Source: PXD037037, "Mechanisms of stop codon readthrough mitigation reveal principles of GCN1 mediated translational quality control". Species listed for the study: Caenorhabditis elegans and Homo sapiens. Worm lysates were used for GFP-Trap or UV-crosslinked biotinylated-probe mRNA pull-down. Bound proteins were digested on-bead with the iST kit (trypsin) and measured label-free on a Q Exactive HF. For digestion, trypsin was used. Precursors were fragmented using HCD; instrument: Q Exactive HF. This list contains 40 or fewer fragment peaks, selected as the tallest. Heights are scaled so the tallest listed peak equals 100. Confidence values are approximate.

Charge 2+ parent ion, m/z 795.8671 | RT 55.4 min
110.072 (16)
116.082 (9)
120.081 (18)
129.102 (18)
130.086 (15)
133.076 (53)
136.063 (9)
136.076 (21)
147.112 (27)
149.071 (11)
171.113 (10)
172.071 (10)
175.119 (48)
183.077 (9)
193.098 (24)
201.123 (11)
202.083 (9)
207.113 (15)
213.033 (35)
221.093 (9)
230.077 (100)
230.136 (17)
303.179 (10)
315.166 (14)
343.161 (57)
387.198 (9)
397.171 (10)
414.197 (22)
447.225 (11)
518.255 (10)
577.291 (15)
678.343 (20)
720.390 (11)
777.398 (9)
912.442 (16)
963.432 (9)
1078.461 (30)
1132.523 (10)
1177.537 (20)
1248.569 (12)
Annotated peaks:
147.112,y1 +K
518.255,y5
963.432,y9
1078.461,y10 +D
1177.537,y11 +V
1248.569,y12 +A
230.077,b2 +DN
343.161,b3 +L
414.197,b4 +A
129.102,y1-H2O
130.086,y1-NH3
201.123,y2-NH3
397.171,b4-NH3
202.083,a2
315.166,a3
171.113,int. AV
Hits:
#1 DNLAVDTTNEANDAK [99%]
Mods: none | Monoisotopic mass: 1589.7169 Da | Error: +1.7 ppm | Explained intensity: 47% | Backbone bonds with an ion: 7 of 14 | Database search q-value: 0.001 | Taxon: Caenorhabditis elegans | Observed mass: 1589.720 Da | Residues the ladder does not order: D1-N2, T7-E10, A11-A14